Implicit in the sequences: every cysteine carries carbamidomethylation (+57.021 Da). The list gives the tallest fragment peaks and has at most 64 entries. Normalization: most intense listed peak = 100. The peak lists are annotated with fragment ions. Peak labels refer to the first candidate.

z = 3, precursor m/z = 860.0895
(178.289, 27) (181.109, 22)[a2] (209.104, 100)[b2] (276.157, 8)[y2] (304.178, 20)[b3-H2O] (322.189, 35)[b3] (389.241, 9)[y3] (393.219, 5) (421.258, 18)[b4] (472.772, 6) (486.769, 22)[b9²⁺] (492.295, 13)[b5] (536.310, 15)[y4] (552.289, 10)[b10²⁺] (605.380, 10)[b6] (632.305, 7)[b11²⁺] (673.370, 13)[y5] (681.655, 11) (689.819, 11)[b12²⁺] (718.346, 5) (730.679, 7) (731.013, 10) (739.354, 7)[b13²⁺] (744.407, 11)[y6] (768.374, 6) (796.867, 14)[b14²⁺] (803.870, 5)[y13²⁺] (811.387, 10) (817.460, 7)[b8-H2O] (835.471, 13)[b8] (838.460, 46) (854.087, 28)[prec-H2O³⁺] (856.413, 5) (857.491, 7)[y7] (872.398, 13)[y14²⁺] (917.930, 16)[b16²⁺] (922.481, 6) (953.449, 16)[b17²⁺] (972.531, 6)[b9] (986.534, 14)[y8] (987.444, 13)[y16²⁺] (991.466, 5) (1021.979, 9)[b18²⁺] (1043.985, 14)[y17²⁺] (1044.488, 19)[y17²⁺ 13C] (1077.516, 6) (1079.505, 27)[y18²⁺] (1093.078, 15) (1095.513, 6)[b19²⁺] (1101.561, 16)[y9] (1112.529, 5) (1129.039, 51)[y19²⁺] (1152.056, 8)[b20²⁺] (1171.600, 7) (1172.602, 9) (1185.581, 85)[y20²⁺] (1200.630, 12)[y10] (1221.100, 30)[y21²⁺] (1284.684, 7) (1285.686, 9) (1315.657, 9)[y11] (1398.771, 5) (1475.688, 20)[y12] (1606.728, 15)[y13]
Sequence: HAIVAITEHMCDVDELAHFIEK
Reliability: 0.99
Other contenders: none close
PTMs: only the fixed ones
Molecular formula: C113H176N30O35S2
Share of listed intensity explained: 79%
Backbone bonds with an ion: 19 of 21
Source protein: ATP-dependent 6-phosphofructokinase isozyme 1 (pfkA, P0A797)
Residues the ladder does not order: T7-E8, E21-K22

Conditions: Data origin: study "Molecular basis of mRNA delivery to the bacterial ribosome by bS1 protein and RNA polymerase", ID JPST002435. The sample derives from Escherichia coli. Conditions of this sample: fraction: peptide SEC fraction 7. Protease for the digest: trypsin. Precursors were fragmented using HCD; instrument: Orbitrap Fusion Lumos.